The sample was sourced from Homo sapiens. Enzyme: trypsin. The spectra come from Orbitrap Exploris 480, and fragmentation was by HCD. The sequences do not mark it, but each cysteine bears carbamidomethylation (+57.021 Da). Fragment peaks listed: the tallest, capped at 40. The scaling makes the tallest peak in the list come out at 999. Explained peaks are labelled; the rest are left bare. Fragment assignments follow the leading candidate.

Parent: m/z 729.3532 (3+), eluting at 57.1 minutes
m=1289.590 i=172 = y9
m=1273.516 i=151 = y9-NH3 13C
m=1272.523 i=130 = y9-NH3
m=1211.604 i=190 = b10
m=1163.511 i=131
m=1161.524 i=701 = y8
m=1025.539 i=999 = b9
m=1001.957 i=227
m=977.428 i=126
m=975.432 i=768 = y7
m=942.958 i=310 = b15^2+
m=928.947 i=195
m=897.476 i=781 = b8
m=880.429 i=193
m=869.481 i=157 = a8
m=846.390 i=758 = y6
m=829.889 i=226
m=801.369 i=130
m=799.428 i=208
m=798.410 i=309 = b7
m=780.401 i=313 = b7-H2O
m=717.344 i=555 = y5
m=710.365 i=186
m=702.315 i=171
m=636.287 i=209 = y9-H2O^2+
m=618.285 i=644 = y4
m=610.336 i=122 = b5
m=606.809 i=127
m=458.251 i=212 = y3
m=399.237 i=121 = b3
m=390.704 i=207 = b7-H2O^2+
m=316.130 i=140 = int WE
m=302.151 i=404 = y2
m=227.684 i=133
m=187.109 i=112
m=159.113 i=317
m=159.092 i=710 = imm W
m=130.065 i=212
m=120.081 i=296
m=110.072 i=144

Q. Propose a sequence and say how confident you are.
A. {"EIRPNSTVQWEEVCRPW": "almost certain, 99%"}

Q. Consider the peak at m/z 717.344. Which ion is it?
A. The ion at m/z 717.344 is y5, corresponding to the last 5 residues (VCRPW), charge 1+.

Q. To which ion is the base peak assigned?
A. The annotation at m/z 1025.539 is b9, which stands for the first 9 residues (EIRPNSTVQ), charge 1+.

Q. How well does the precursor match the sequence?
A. From the calculated m/z, 729.3531, an error of +0.1 ppm follows.